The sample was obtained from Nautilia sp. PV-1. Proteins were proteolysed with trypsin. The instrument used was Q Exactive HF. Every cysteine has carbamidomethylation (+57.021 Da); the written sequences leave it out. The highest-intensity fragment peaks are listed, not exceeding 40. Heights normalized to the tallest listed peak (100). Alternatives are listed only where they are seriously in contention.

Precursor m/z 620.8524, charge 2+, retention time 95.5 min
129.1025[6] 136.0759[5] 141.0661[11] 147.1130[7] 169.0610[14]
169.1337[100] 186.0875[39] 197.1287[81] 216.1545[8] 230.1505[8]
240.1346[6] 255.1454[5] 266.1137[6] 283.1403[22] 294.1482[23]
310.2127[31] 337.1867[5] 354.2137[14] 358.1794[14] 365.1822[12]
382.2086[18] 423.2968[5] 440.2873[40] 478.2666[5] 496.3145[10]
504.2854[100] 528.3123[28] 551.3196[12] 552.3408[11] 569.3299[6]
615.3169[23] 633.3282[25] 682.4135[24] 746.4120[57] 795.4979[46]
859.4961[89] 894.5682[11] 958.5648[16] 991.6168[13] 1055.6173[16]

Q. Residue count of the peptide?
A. 11 amino acid residues.

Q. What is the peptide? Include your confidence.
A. ANPVILEPIM(ox)K
Chance of being right: 99%

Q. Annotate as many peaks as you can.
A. y4 504.29, internal PV-CO 169.13, y7 859.50, internal PV 197.13, y6 746.41, y7-CH4SO 795.50, y4-CH4SO 440.29, b2 186.09, internal PVI 310.21, y9^2 528.31, y5 633.33, y6-CH4SO 682.41, y2 294.15, y5-H2O 615.32, b3 283.14, b4 382.21, y9 1055.62, y8 958.56, internal PIM(ox) 358.18, b2-NH3 169.06, a4 354.21, y9-CH4SO 991.62, b4-NH3 365.18, y8-CH4SO 894.57, internal PVILE 552.34, y9-CH4SO^2 496.31, y2-CH4SO 230.15, y1 147.11, y1-H2O 129.10, y5-CH4SO 569.33, b3-NH3 266.11, internal PVIL 423.30, a3 255.15, b5-NH3 478.27